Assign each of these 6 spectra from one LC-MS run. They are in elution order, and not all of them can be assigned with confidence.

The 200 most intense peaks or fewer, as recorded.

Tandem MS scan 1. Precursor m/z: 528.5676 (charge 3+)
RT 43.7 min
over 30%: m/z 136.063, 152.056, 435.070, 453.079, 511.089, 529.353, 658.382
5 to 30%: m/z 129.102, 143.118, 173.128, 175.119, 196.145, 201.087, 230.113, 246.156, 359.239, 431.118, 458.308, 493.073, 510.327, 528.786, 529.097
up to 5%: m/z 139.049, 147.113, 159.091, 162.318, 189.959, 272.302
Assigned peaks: 175.119 -> y1 +R, 246.156 -> y2 +A, 359.239 -> y3 +L, 458.308 -> y4 +V, 658.382 -> y6 +EA, 230.113 -> b2 +TQ
Sequence: TQS[+79.9663]PGGC[+57.0215]SAEAVLAR
Confidence: 80%
Not ruled out: TQSPGGC[+57.0215]S[+79.9663]AEAVLAR - 10%; something else - 10%
Protein match: Protein HEXIM2 (HEXIM2, Q96MH2) | Neutral mass: 1582.681 Da

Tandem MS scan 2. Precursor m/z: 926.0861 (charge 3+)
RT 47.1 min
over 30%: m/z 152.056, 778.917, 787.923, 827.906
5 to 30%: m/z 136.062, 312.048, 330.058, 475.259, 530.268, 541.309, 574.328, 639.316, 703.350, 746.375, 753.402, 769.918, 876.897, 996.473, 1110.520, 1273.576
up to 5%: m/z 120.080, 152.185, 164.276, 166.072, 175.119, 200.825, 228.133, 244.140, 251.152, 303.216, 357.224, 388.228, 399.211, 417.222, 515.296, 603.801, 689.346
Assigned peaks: 175.119 -> y1 +R, 388.228 -> y4 +GGV, 475.259 -> y5 +S, 574.328 -> y6 +V, 689.346 -> y7 +D, 746.375 -> y8 +G, 996.473 -> y10 +SY, 1110.520 -> y11 +N, 1273.576 -> y12 +Y, 530.268 -> b10-H3PO4^2+, 603.801 -> b11-H3PO4^2+, 639.316 -> b12-H3PO4^2+, 703.350 -> b13-H3PO4^2+, 120.080 -> immonium F
Sequence: NGLHRPVS[+79.9663]TDFAQYNSYGDVSGGVR
Confidence: 60%
Not ruled out: NGLHRPVST[+79.9663]DFAQYNSYGDVSGGVR - 40%
Protein match: Actin-binding LIM protein 1 (ABLIM1, O14639) | Neutral mass: 2775.236 Da

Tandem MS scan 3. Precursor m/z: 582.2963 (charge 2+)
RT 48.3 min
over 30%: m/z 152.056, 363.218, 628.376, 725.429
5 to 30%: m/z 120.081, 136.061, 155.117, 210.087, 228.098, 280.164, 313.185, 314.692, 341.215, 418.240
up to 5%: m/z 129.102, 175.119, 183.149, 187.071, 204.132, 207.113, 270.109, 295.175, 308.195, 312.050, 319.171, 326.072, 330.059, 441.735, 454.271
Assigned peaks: 175.119 -> y1 +R, 319.171 -> y3 +GS, 418.240 -> y4 +V, 628.376 -> y6 +PI, 314.692 -> y6^2+, 725.429 -> y7 +P, 363.218 -> y7^2+, 326.072 -> b3 +ASS[+79.9663], 454.271 -> y9-H3PO4^2+, 228.098 -> b3-H3PO4, 308.195 -> int LPP
Sequence: ASS[+79.9663]LPPIVGSR
Confidence: 80%
Not ruled out: AS[+79.9663]SLPPIVGSR - 15%
Protein match: Doublecortin domain-containing protein 2 (DCDC2, Q9UHG0) | Neutral mass: 1162.578 Da

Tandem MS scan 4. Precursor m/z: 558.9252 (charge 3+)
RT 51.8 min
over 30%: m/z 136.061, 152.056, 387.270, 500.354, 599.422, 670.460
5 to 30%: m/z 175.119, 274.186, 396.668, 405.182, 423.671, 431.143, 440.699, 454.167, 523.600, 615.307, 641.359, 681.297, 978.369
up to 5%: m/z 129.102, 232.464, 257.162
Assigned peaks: 175.119 -> y1 +R, 274.186 -> y2 +V, 387.270 -> y3 +L, 500.354 -> y4 +L, 599.422 -> y5 +V, 670.460 -> y6 +A, 257.162 -> y2-NH3, 641.359 -> y11-H3PO4^2+, 454.167 -> b7-H3PO4^2+, 978.369 -> b8-H3PO4
Sequence: S[+79.9663]QS[+79.9663]REEQAVLLVR
Confidence: 99%
PTMs: phosphorylation on S1 and phosphorylation on S3 | Monoisotopic mass: 1673.7539 Da | Protein match: GAS2-like protein 1 (GAS2L1, Q99501) | Neutral mass: 1673.754 Da

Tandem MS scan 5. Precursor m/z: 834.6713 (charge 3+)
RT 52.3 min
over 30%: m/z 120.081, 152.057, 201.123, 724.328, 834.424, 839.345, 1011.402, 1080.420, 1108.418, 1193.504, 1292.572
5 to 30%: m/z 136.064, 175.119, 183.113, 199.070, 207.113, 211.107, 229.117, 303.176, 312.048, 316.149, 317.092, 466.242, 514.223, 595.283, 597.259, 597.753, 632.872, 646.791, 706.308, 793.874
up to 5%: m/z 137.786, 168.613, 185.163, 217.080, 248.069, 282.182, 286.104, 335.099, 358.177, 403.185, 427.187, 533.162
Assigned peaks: 175.119 -> y1 +R, 303.176 -> y2 +Q, 466.242 -> y3 +Y, 595.283 -> y4 +E, 724.328 -> y5 +E, 839.345 -> y6 +D, 1011.402 -> y8 +GD, 229.117 -> b2 +EV, 706.308 -> y5-H2O, 1080.420 -> y9-H3PO4, 597.259 -> y10-H3PO4^2+, 1292.572 -> y11-H3PO4, 646.791 -> y11-H3PO4^2+, 211.107 -> b2-H2O, 358.177 -> b3-H2O, 1193.504 -> b11-H2O, 201.123 -> a2, 199.070 -> int SE-H2O, 217.080 -> int SE, 248.069 -> int SC[+57.0215], 316.149 -> int SEV, 317.092 -> int SSC[+57.0215]-H2O, 335.099 -> int SSC[+57.0215], 120.081 -> immonium F
Sequence: EVFSSC[+57.0215]SSEVVLS[+79.9663]GDDEEYQR
Confidence: 99%
PTMs: carbamidomethylation on C6 and phosphorylation on S13 | Monoisotopic mass: 2500.9941 Da | Protein match: Neuroblast differentiation-associated protein AHNAK (AHNAK, Q09666) | Neutral mass: 2500.992 Da

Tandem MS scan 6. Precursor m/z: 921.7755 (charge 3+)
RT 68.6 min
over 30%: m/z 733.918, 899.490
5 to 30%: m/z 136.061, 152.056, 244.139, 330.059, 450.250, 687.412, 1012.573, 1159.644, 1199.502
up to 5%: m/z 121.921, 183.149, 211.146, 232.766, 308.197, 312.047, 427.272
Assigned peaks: 687.412 -> y6, 899.490 -> y8 +PD, 450.250 -> y8^2+, 1012.573 -> y9 +I, 1159.644 -> y10 +F, 733.918 -> y13^2+ +PPL, 244.139 -> b2 +RS, 1199.502 -> b10-H3PO4, 308.197 -> int PPL
Sequence: RSS[+79.9663]KS[+79.9663]FSLDEPPLFIPDNIATIR
Confidence: 20%
Not ruled out: RSS[+79.9663]KSFS[+79.9663]LDEPPLFIPDNIATIR - 20%; RSSKS[+79.9663]FS[+79.9663]LDEPPLFIPDNIATIR - 15%; RS[+79.9663]SKS[+79.9663]FSLDEPPLFIPDNIATIR - 10%; something else - 35%
Neutral mass: 2762.305 Da

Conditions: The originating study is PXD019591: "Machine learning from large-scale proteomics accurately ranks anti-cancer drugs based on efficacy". The sample derives from Homo sapiens. Conditions of this sample: material: cancer cell line. Digestion of the proteins employed trypsin. Instrument of acquisition: Q Exactive Plus.